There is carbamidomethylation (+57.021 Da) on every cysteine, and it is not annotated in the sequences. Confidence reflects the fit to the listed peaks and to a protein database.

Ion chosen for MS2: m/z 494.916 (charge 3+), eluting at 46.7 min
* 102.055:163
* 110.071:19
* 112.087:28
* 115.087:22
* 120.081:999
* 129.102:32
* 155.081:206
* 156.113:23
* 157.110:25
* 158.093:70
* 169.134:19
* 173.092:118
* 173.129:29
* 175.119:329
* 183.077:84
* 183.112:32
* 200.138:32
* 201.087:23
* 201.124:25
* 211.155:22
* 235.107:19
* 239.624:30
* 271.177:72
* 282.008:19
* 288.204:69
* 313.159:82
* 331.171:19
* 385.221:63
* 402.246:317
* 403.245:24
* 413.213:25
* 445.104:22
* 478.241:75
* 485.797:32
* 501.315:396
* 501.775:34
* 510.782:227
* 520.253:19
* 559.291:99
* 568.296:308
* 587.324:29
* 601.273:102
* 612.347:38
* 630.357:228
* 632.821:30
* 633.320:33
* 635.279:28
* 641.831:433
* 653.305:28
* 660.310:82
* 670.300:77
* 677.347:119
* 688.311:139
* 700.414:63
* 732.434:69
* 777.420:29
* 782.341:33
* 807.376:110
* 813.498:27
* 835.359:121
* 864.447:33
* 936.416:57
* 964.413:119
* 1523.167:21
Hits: {"EAFDRSFEVNLR": "99%"}
Calculated monoisotopic mass: 1481.7263 Da | Bonds covered: 11 of 11 | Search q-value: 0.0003 | Protein match: L-xylulose reductase (DCXR, Q7Z4W1) | Position in protein: 98-109 | Protein's organism: Homo sapiens | Neutral mass: 1481.726 Da | Order taken from the database: none
Annotated peaks:
102.06	a1
112.09	imm. R-NH3
120.08	imm. F
157.11	y1-H2O
158.09	y1-NH3
173.09	a2
175.12	y1
183.08	b2-H2O
201.09	b2
235.11	internal SF
271.18	y2-NH3
288.20	y2
385.22	y3-NH3
402.25	y3
501.32	y4
501.78	y8-H2O 2+
510.78	y8 2+
520.25	internal RSFE
559.29	y9-H2O 2+
568.30	y9 2+
601.27	b5-H2O
612.35	y5-H2O
630.36	y5
632.82	y10-H2O 2+
633.32	y10-NH3 2+
641.83	y10 2+
677.35	y11 2+
688.31	b6-H2O
777.42	y6
864.45	y7
964.41	b8-H2O

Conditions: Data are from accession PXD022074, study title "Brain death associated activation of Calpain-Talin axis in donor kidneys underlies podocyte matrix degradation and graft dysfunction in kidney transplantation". Species: Homo sapiens. Sample conditions: run type: fraction series; material: kidney cortex biopsy, pooled; fraction: gel slice 19. The sample was digested using trypsin. Recorded on Q Exactive HF.